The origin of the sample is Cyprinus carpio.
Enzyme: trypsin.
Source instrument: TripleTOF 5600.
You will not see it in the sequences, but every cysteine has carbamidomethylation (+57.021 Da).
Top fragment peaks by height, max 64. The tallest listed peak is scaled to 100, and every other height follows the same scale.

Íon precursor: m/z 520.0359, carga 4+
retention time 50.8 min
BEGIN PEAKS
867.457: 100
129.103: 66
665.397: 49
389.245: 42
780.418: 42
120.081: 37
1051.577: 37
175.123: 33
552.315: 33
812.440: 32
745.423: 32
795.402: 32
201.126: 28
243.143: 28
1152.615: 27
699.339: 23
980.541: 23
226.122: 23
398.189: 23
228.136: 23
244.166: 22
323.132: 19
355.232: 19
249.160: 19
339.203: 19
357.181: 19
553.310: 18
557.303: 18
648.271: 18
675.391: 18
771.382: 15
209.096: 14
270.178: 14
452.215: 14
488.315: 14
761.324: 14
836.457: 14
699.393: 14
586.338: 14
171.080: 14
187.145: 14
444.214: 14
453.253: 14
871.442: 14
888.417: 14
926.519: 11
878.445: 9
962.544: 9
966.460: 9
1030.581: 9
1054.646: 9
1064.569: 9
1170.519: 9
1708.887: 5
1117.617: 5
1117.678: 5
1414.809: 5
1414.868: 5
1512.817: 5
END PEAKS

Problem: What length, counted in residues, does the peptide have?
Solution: 18 amino acid residues.

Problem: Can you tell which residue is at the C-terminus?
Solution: K = lysine.

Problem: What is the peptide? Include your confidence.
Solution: INNKINDITALSDLYNKK 99%

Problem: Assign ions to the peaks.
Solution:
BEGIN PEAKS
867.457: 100 y7+
129.103: 66 y1-H2O+
665.397: 49 y5+
389.245: 42 y3+
780.418: 42 y6+
120.081: 37 ?
1051.577: 37 y9+
175.123: 33 ?
552.315: 33 y4+
812.440: 32 b7+
745.423: 32 ?
795.402: 32 b7-NH3+
201.126: 28 ?
243.143: 28 ?
1152.615: 27 y10+
699.339: 23 ?
980.541: 23 y8+
226.122: 23 ?
398.189: 23 ?
228.136: 23 b2+
244.166: 22 ?
323.132: 19 ?
355.232: 19 ?
249.160: 19 ?
339.203: 19 ?
357.181: 19 ?
553.310: 18 ?
557.303: 18 ?
648.271: 18 ?
675.391: 18 ?
771.382: 15 ?
209.096: 14 ?
270.178: 14 ?
452.215: 14 ?
488.315: 14 ?
761.324: 14 ?
836.457: 14 ?
699.393: 14 ?
586.338: 14 ?
171.080: 14 ?
187.145: 14 ?
444.214: 14 ?
453.253: 14 b4-NH3+
871.442: 14 ?
888.417: 14 ?
926.519: 11 ?
878.445: 9 ?
962.544: 9 y8-H2O+
966.460: 9 ?
1030.581: 9 ?
1054.646: 9 ?
1064.569: 9 ?
1170.519: 9 ?
1708.887: 5 ?
1117.617: 5 ?
1117.678: 5 ?
1414.809: 5 ?
1414.868: 5 ?
1512.817: 5 ?
END PEAKS